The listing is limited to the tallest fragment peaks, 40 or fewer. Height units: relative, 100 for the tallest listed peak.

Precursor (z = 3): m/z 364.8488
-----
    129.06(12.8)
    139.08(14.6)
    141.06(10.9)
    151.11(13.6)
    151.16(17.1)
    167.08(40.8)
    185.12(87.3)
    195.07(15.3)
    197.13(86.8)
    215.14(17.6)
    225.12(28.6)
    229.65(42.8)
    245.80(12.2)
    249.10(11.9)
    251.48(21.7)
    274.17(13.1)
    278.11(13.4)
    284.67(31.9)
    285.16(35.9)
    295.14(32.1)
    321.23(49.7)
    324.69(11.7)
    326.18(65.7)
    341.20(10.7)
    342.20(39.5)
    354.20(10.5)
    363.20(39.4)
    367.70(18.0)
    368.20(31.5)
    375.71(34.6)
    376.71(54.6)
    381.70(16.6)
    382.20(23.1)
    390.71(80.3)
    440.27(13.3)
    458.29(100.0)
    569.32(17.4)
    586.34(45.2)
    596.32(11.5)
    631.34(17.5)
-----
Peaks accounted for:
185.12	y1 +R[Label:13C(6)15N(4)]
321.23	y2 +K[Label:13C(6)15N(2)]
458.29	y3 +H
229.65	y3^2+
586.34	y4 +Q
342.20	y5^2+ +P
569.32	y4-NH3
285.16	y4-NH3^2+
376.71	y6-H3PO4^2+
225.12	b2-H2O
215.14	a2
274.17	HK[Label:13C(6)15N(2)] internal
ID: ELS[Phospho]PQHK[Label:13C(6)15N(2)]R[Label:13C(6)15N(4)]
P(correct): 99%
Modifications: phosphorylation on S3, a heavy SILAC label on K7 and a heavy SILAC label on R8
Elemental formula: C30[13C]12H72N9[15N]6O16P
Mass error: +0.2 ppm
Bond coverage: 5 of 7
From protein: Leucine zipper protein 1 (LUZP1, Q86V48)
Residues: 392-399
Precursor neutral mass: 1091.525 Da

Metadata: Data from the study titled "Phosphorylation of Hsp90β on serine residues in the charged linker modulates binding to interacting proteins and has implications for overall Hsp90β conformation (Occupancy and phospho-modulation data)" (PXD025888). Species sampled: Homo sapiens. The mass spectrometer used for acquisition was Orbitrap Fusion.